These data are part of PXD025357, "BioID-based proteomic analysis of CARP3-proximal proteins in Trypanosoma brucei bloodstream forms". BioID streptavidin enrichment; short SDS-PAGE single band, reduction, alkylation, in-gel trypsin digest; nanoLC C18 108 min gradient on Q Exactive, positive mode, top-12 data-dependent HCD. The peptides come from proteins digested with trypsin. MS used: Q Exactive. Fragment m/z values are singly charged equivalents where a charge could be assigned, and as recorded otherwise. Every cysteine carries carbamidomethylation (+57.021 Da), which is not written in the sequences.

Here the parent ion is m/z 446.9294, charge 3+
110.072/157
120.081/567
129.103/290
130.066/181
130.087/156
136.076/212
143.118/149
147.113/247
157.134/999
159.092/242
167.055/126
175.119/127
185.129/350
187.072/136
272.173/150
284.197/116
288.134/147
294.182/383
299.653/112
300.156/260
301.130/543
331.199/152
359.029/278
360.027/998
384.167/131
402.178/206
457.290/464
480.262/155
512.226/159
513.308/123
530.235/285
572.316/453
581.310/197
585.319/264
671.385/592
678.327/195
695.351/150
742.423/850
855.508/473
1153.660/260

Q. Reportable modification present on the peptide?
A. No reportable modification.

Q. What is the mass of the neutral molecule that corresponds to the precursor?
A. It comes to 1337.766 Da, via (m/z − 1.00728) × 3.

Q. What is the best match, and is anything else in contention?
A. ALEGLLAVDGKPR
Chance of being right: 99%

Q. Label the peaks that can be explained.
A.
175.119,y1+
272.173,y2+
457.290,y4+
572.316,y5+
671.385,y6+
742.423,y7+
855.508,y8+
513.308,y10++
185.129,b2+
157.134,a2+
284.197,internal GLL
300.156,internal LEG

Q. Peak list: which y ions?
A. y1, y2, y4, y5, y6, y7, y8 and y10.

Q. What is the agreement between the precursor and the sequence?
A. m/z calculated: 446.9295. Resulting error: -0.2 ppm.

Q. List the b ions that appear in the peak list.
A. b2.

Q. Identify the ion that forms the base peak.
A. m/z: 157.134 | Ion: a2+ | Description: the first 2 residues (AL), charge 1+, minus CO